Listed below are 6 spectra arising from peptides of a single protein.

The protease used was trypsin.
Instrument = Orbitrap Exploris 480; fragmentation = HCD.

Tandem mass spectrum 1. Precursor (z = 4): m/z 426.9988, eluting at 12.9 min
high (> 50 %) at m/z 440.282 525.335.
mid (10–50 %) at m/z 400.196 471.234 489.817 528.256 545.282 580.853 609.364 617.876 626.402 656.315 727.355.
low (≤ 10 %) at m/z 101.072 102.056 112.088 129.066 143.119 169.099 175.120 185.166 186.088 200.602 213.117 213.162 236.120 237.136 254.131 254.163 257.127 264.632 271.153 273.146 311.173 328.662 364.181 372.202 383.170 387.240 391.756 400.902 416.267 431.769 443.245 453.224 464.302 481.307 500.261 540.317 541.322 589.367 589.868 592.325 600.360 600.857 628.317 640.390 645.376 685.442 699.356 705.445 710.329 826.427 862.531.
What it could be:
1. RNEAGQAVPRPILQR - 99%
Ions assigned:
101.072 imm(Q)
102.056 imm(E)
112.088 imm(R-NH3)
129.066 int(AG)
175.120 y1
186.088 int(GQ)
200.602 b3²⁺
236.120 b4²⁺
254.163 int(PR)
257.127 int(AGQ)
264.632 b5²⁺
271.153 b2
328.662 b6²⁺
364.181 b7²⁺
372.202 a3
383.170 b3-NH3
391.756 y6²⁺
400.196 b3
416.267 y3
431.769 y7-NH3²⁺
440.282 y7²⁺
453.224 b4-H2O
464.302 int(PRPI)
471.234 b4
481.307 y8-NH3²⁺
489.817 y8²⁺
500.261 a5
525.335 y9²⁺
528.256 b5
580.853 y10-NH3²⁺
589.367 y10²⁺
589.868 y10²⁺ 13C
617.876 y11²⁺
626.402 y5
628.317 a6
656.315 b6
699.356 a7
705.445 int(PRPILQ)
710.329 b7-NH3
727.355 b7
826.427 b8
862.531 y7-NH3

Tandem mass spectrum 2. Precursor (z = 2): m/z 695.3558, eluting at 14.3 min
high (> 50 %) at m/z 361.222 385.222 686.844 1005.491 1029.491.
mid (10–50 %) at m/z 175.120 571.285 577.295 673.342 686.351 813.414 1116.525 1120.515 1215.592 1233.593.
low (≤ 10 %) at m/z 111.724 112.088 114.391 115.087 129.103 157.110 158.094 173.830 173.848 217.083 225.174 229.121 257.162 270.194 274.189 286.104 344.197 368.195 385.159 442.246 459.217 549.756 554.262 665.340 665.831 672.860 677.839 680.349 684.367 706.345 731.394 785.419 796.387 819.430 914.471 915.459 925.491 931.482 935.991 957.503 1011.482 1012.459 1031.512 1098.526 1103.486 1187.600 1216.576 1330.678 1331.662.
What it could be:
1. RLDGEIETDSVR - 99%
Ions assigned:
112.088 imm(R-NH3)
157.110 y1-H2O
158.094 y1-NH3
175.120 y1
217.083 int(TD)
229.121 int(LD)
257.162 y2-NH3
270.194 b2
274.189 y2
344.197 y3-NH3
361.222 y3
368.195 b3-NH3
385.222 b3
442.246 b4
459.217 y4-NH3
549.756 b10-H2O²⁺
554.262 b5-NH3
571.285 b5
577.295 y5
684.367 b6
686.351 prec-H2O²⁺
686.844 prec-NH3²⁺
706.345 y6
785.419 a7
796.387 b7-NH3
813.414 b7
819.430 y7
914.471 b8
1005.491 y9
1011.482 b9-H2O
1012.459 b9-NH3
1029.491 b9
1103.486 y10-NH3
1116.525 b10
1120.515 y10
1187.600 a11
1215.592 b11
1216.576 y11-NH3
1233.593 y11

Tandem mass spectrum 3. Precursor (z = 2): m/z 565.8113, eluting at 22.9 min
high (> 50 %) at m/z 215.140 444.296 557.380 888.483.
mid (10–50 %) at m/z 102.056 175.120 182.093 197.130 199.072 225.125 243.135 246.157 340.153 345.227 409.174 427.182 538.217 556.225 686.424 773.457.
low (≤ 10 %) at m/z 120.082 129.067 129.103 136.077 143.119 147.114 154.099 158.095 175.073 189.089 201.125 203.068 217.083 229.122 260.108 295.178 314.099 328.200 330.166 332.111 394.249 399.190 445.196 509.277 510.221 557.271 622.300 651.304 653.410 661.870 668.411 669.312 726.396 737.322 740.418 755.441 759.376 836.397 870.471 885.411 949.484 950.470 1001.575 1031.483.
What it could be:
1. ELDSELVVAR - 99%
Ions assigned:
102.056 a1
158.095 y1-NH3
175.073 int(DS-CO)
175.120 y1
189.089 int(SE-CO)
199.072 int(SE-H2O)
203.068 int(DS)
215.140 a2
217.083 int(SE)
225.125 b2-H2O
243.135 b2
246.157 y2
314.099 int(DSE-H2O)
328.200 y3-NH3
330.166 a3
332.111 int(DSE)
340.153 b3-H2O
345.227 y3
427.182 b4-H2O
444.296 y4
445.196 b4
556.225 b5-H2O
557.380 y5
668.411 y6-H2O
669.312 b6-H2O
686.424 y6
755.441 y7-H2O
773.457 y7
870.471 y8-H2O
888.483 y8
1001.575 y9

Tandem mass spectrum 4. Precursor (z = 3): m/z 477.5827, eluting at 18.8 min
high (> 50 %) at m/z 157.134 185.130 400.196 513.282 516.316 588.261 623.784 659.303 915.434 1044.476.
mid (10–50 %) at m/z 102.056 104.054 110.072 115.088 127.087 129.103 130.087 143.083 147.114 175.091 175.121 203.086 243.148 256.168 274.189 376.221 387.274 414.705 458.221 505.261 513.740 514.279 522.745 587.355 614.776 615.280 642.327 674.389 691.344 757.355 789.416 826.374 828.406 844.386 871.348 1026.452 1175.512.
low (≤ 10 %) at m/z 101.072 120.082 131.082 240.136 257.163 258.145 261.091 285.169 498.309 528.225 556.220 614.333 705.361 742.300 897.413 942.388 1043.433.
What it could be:
1. RQDIEDSAELVR - 99%
Ions assigned:
101.072 imm(Q)
102.056 imm(E)
175.121 y1
257.163 y2-NH3
274.189 y2
285.169 b2
387.274 y3
400.196 b3
458.221 b8²⁺
498.309 y4-H2O
513.282 b4
516.316 y4
587.355 y5
614.333 a5
642.327 b5
674.389 y6
757.355 b6
789.416 y7
826.374 b7-H2O
844.386 b7
897.413 b8-H2O
915.434 b8
1026.452 b9-H2O
1044.476 b9
Probably mixed in: LAAMESHWETQK (3+, m/z 477.56): y1 147.114, b2 185.130, b3 256.168, y3 376.221, y5 691.344, y6 828.406

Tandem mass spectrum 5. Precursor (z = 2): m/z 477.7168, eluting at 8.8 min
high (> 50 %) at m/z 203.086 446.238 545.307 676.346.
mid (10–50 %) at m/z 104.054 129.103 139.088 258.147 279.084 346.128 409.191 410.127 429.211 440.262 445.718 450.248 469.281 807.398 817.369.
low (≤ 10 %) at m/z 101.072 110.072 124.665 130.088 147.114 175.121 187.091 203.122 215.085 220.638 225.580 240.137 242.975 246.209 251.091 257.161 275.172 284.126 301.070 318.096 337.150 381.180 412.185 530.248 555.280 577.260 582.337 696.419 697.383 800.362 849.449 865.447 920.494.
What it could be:
1. M[Oxidation]MMVGNQK - 90%
2. MM[Oxidation]MVGNQK - 5%
Too few site-determining ions to place the modification firmly.
Ions assigned (best match):
101.072 imm(Q)
104.054 imm(M)
129.103 y1-H2O
130.088 y1-NH3
147.114 y1
215.085 b2-CH4SO
251.091 a2
257.161 y2-H2O
258.147 y2-NH3
275.172 y2
279.084 b2
346.128 b3-CH4SO
410.127 b3
429.211 y4-NH3
445.718 prec-CH4SO²⁺
446.238 y4
545.307 y5
676.346 y6
Probably mixed in: KAAPTPPADAAPAPR (3+, m/z 477.60): y1 175.121, y4 440.262, b5 469.281, y6 582.337, b9 849.449, b10 920.494

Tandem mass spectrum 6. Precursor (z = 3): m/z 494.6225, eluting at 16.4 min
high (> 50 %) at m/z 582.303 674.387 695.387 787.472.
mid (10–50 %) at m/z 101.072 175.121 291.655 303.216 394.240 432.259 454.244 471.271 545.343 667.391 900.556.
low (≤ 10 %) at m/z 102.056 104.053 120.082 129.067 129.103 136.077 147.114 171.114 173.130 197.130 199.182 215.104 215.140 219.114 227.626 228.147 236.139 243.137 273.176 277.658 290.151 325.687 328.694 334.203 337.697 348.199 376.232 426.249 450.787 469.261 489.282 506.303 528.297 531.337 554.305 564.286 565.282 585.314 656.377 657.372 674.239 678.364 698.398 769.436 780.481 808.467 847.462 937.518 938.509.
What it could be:
1. RAPEQIIELEKR - 99%
Ions assigned:
101.072 imm(Q)
102.056 imm(E)
175.121 y1
215.140 int(IE-CO)
219.114 b4-NH3²⁺
227.626 b4²⁺
228.147 b2
243.137 int(IE)
273.176 y4²⁺
291.655 b5²⁺
303.216 y2
328.694 y5-H2O²⁺
337.697 y5²⁺
348.199 b6²⁺
394.240 y6²⁺
426.249 a4
432.259 y3
450.787 y7²⁺
454.244 b4
469.261 b8²⁺
506.303 y8-NH3²⁺
545.343 y4
554.305 a5
565.282 b5-NH3
582.303 b5
656.377 y5-H2O
667.391 a6
674.387 y5
678.364 b6-NH3
695.387 b6
780.481 a7
787.472 y6
808.467 b7
900.556 y7
937.518 b8

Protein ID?
Uncharacterized protein (C3Y92_08095, A0A4V0YQR2, Solidesulfovibrio carbinolicus).

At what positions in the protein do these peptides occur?
RAPEQIIELEKR (28-39), RQDIEDSAELVR (40-51), RLDGEIETDSVR (63-74), MMMVGNQK (82-89), ELDSELVVAR (135-144), RNEAGQAVPRPILQR (165-179).

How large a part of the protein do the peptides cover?
The peptides include 69 of the 253 residues of the protein (27%).